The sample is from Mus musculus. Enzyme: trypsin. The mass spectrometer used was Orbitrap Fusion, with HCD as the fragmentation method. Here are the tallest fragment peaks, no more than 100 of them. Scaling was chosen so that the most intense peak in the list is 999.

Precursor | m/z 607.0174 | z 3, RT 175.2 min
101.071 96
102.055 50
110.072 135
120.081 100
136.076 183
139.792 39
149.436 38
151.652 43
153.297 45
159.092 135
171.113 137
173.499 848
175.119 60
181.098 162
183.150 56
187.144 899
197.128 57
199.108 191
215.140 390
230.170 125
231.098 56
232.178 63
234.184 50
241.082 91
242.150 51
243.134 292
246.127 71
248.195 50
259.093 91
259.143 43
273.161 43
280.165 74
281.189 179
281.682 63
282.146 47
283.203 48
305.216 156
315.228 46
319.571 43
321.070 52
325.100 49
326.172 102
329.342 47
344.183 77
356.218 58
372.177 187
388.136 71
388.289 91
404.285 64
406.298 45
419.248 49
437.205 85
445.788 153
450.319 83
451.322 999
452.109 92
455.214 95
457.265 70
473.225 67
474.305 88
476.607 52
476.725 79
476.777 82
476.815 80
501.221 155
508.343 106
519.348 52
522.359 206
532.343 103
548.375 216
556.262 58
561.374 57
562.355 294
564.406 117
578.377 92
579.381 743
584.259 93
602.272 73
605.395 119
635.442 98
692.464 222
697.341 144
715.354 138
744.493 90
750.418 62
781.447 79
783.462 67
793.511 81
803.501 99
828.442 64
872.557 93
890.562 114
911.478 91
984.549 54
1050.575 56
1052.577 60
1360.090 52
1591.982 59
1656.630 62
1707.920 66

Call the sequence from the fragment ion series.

Precursor: m/z 607.0174; charge: 3+; neutral mass: 1818.030 Da.

y ions read from the C-terminal end; the starting point is water plus a proton (19.018):
y1 451.322: +432.304 = K(+304.21)
y2 579.381: +128.059 = Q
y3 692.464: +113.083 = L/I
y4 793.511: +101.047 = T
y5 890.562: +97.051 = P
Mass difference, last y ion to MH+: 928.48 = a gap that this step does not resolve

b ions: N-terminus first, starting mass one proton (1.007):
b2 215.140: +214.133 = possibly L/I + T (order not shown)
b4 457.265: +242.125 = possibly E + L/I (order not shown)
b6 715.354: +258.089 = a mass that would fit E + E
b7 828.442: +113.088 = L/I

Joining the ladders at b 828.442 and y 890.562: 101.04 = T

Combined: {214.133}{242.125}{258.089}LTPTLQK(tmtpro). These steps give only the mass of each gap. L is written for L/I.

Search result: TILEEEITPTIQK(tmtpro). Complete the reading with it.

The gap of 214.133 is TI, calculated 214.132.
The gap of 242.125 is LE, calculated 242.127.
The gap of 258.089 is EE, calculated 258.085.
Total: 1818.031 Da calculated, 1818.030 Da from the precursor.

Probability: 98%
Fragment ions: {"Q immonium": 101.071, "E immonium": 102.055, "a2": 187.144, "b2-H2O": 197.128, "b2": 215.140, "y2-NH3++": 281.682, "whole tag": 305.216, "int. EIT-H2O": 326.172, "int. EIT": 344.183, "int. ILE": 356.218, "int. LEE": 372.177, "int. EEE": 388.136, "y5++": 445.788, "y1": 451.322, "b4": 457.265, "int. EEIT": 473.225, "int. LEEE": 501.221, "y2-H2O": 561.374, "y2-NH3": 562.355, "y2": 579.381, "y3": 692.464, "b6-H2O": 697.341, "b6": 715.354, "y4": 793.511, "b7": 828.442, "y5-H2O": 872.557, "y5": 890.562, "b8-H2O": 911.478}